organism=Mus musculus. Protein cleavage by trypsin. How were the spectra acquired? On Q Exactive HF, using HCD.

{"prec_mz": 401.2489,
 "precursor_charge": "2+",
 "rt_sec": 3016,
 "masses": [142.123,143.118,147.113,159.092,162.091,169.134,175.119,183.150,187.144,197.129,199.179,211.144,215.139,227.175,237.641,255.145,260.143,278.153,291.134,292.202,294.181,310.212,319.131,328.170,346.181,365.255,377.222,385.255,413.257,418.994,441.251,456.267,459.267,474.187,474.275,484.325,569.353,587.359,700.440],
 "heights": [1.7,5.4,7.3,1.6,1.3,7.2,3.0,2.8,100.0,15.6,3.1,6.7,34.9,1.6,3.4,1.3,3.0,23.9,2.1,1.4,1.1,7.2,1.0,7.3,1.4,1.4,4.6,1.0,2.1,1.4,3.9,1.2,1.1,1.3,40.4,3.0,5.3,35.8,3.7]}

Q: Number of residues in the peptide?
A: 7 residues long.

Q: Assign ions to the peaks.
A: 147.113 (y1), 183.150 (int. LP-CO), 187.144 (a2), 197.129 (b2-H2O), 199.179 (int. LL-CO), 211.144 (int. LP), 215.139 (b2), 227.175 (int. LL), 237.641 (y4^2), 260.143 (y2-H2O), 278.153 (y2), 294.181 (y5^2), 310.212 (b3-H2O), 328.170 (int. PVM), 377.222 (y3), 441.251 (int. LPVM), 456.267 (y4-H2O), 474.275 (y4), 587.359 (y5), 700.440 (y6)

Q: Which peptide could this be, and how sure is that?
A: TLLPVMK, 0.99

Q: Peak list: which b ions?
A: b2.

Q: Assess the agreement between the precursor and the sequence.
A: Expected m/z 401.2488; deviation +0.3 ppm.